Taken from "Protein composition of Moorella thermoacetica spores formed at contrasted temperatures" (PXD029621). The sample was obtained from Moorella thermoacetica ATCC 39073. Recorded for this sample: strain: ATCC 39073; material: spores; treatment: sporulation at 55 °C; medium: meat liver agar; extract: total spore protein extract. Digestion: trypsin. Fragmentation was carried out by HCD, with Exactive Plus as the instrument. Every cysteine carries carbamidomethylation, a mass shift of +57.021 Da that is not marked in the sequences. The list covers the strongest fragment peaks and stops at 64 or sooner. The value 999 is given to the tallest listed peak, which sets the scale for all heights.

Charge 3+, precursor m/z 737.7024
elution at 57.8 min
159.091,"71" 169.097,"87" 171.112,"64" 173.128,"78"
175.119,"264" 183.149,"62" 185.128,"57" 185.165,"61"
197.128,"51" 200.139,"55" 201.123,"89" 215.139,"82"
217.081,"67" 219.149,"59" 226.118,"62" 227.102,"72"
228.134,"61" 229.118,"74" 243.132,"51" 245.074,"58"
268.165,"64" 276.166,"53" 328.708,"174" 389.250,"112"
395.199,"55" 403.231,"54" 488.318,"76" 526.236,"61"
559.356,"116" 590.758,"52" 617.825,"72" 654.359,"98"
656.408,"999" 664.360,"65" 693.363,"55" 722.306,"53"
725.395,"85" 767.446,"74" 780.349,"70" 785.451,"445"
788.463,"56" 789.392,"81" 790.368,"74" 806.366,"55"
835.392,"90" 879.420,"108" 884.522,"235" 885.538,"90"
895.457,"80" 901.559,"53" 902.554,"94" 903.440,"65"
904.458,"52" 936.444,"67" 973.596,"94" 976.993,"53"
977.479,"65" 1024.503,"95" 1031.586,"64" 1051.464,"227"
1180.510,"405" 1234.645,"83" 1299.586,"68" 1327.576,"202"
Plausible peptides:
  ASYERDITDEFVEPAVITR	0.99
Mods: none
Formula: C97H151N25O34
Precursor mass error: -0.1 ppm
Share of listed intensity explained: 66%
Cleavages seen: 13 of 18
Order not shown by the fragments: A1-D6
Labelled peaks: 175.119 y1; 276.166 y2; 389.250 y3; 488.318 y4; 559.356 y5; 656.408 y6; 328.708 y6^2; 785.451 y7; 884.522 y8; 1031.586 y9; 722.306 b6; 835.392 b7; 936.444 b8; 1051.464 b9; 526.236 b9^2; 1180.510 b10; 590.758 b10^2; 1327.576 b11; 767.446 y7-18; 1299.586 a11; 169.097 int PA; 171.112 int AV; 197.128 int IT-18; 201.123 int DI-28; 215.139 int IT; 217.081 int TD; 227.102 int EP; 229.118 int DI; 245.074 int DE; 268.165 int PAV